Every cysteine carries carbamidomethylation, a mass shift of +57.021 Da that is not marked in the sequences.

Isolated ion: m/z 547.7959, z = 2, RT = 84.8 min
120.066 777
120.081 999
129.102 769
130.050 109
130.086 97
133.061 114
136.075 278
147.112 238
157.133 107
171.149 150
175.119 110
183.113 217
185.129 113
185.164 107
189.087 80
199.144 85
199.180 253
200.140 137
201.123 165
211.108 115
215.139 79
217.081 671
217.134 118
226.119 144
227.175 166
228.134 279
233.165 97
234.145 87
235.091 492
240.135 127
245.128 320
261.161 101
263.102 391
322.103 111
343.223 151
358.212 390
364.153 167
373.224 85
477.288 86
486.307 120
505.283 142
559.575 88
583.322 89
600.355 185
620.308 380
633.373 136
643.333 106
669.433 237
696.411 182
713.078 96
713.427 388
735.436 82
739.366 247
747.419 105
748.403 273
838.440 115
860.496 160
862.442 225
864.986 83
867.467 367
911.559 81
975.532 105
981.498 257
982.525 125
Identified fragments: y(1) at 120.066; immonium F at 120.081; a(2) at 200.140; b(2)-NH3 at 211.108; y(2)-H2O at 217.081; internal PF-CO at 217.134; b(2) at 228.134; internal FL-CO at 233.165; y(2) at 235.091; internal PF at 245.128; internal FL at 261.161; internal FD at 263.102; internal PFL at 358.212; y(3)-H2O at 364.153; internal KPF at 373.224; internal KPFL at 486.307; internal PFLF at 505.283; b(5)-NH3 at 583.322; b(5) at 600.355; internal PFLFD at 620.308; b(6)-NH3 at 696.411; b(6) at 713.427; y(6) at 739.366; b(7) at 860.496; y(7) at 867.467; b(8) at 975.532; y(8) at 981.498
Suggested sequence: LNKPFLFDT
Match probability: 99%
Could also be: none
Cleavages seen: 7 of 8; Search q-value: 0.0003; Peptide ends: one end was not made by the enzyme; Order not shown by the fragments: P4-F5

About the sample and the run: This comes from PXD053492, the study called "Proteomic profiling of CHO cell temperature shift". Species: Cricetulus griseus. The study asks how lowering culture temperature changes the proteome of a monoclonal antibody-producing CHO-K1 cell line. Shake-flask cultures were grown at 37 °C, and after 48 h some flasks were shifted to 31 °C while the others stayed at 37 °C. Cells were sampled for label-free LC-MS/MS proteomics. The sample: strain: CHO-K1 (monoclonal antibody producing); material: cells; medium: SFM-II; treatment: temperature shift to 31 °C. Digestion enzyme: trypsin. The instrument was Orbitrap Eclipse, and the fragmentation method was HCD.